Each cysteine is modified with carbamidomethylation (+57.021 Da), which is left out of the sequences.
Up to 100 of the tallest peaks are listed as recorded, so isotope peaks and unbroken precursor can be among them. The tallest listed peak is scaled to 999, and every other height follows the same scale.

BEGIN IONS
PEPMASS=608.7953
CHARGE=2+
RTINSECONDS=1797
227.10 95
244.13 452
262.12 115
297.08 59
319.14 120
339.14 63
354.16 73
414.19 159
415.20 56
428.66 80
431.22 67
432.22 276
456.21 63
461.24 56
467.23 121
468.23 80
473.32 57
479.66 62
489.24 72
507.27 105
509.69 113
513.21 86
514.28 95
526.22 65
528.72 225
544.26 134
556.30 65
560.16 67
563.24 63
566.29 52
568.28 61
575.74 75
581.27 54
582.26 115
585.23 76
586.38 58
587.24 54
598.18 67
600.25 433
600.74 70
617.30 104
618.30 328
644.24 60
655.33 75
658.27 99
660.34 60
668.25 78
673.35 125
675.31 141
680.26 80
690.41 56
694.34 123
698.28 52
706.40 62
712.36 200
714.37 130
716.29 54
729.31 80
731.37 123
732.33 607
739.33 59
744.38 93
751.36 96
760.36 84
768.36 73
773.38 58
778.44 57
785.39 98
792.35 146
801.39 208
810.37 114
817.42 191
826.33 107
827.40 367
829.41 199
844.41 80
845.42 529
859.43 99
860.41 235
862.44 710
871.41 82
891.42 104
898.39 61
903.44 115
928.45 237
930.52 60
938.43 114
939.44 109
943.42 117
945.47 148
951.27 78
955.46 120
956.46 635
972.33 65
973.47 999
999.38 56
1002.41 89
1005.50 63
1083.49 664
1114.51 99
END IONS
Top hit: NFGIGQDIQPQ
P(correct): 99%
Formula: C53H81N15O18; Mass error: -10.1 ppm; Explained intensity: 36%; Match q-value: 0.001; Residues the ladder does not order: N1-F2, P10-Q11
Annotation: 227.10 y(2)-NH3+, 244.13 y(2)+, 262.12 b(2)+, 319.14 b(3)+, 432.22 b(4)+, 489.24 b(5)+, 617.30 b(6)+, 732.33 b(7)+, 768.36 y(7)-NH3+, 785.39 y(7)+, 817.42 a(8)+, 827.40 b(8)-H2O+, 845.42 b(8)+, 938.43 y(9)-NH3+, 939.44 y(9)-NH3+ iso1, 945.47 a(9)+, 955.46 b(9)-H2O+, 956.46 b(9)-NH3+, 973.47 b(9)+

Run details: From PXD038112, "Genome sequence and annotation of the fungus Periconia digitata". The sample was prepared from Periconia digitata. The sample: strain: Y3 (CNCM I-4278); material: mycelium. The proteins had been digested by trypsin. The data come from timsTOF Pro.